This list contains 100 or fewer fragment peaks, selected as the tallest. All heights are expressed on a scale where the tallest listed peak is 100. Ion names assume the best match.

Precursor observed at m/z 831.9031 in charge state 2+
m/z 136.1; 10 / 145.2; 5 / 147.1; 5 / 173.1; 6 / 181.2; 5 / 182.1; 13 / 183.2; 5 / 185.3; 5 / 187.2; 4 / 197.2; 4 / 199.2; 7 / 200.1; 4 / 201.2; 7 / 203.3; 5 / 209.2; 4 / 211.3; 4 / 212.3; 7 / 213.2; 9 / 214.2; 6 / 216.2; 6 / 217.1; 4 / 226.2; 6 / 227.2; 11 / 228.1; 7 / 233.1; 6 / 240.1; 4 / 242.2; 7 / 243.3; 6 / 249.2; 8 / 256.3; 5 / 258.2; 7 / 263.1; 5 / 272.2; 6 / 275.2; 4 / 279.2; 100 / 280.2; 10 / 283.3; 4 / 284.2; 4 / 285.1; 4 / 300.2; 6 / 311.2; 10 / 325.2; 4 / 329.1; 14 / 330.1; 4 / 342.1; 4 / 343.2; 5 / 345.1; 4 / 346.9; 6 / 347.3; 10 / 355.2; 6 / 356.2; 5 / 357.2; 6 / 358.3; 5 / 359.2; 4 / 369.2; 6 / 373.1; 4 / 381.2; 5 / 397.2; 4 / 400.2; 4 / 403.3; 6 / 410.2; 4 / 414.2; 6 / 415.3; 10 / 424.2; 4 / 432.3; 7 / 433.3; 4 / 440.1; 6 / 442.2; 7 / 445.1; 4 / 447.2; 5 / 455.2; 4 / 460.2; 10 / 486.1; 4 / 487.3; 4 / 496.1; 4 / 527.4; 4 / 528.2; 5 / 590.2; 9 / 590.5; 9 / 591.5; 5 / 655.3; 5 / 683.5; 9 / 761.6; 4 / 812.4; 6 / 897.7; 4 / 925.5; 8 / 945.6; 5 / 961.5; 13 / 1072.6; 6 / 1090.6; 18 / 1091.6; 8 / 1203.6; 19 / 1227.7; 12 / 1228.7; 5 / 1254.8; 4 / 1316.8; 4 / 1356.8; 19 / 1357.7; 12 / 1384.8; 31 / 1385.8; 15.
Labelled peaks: 279.2 is y2, 1384.8 is b13, 1203.6 is y10, 1356.8 is a13, 1090.6 is y9, 1385.8 is b13 isotope, 329.1 is b4-H2O, 182.1 is y1, 961.5 is y8, 1227.7 is a12, 347.3 is b4, 136.1 is imm Y, 460.2 is b5, 1091.6 is y9 isotope, 442.2 is b5-H2O, 432.3 is a5, 1072.6 is y9-H2O, 145.2 is b2, 945.6 is b9, 1316.8 is y11
Peptide call: SGSDLLESRPNVEPY (confidence 99%)
PTMs: none
Chemical formula: C71H111N19O27
Calculated mass: 1661.7897 Da
Matched intensity: 42%
Bonds covered: 8 of 14
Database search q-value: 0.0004
From protein: Endoplasmic reticulum lectin 1 (LOC411006, A0A7M7R4S7)
Cleavage: one end was not made by the enzyme
Order not shown by the fragments: S1-G2, S3-D4, S8-R9, P10-E13

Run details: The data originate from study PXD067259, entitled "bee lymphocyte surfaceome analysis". The sample material stems from Apis mellifera. Sample details: material: hemocytes; extract: cell-surface tryptic shaving peptides. The digesting enzyme was trypsin. Data were collected with HCD fragmentation on Orbitrap Exploris 240. Fragment tolerance: 0.5 m/z.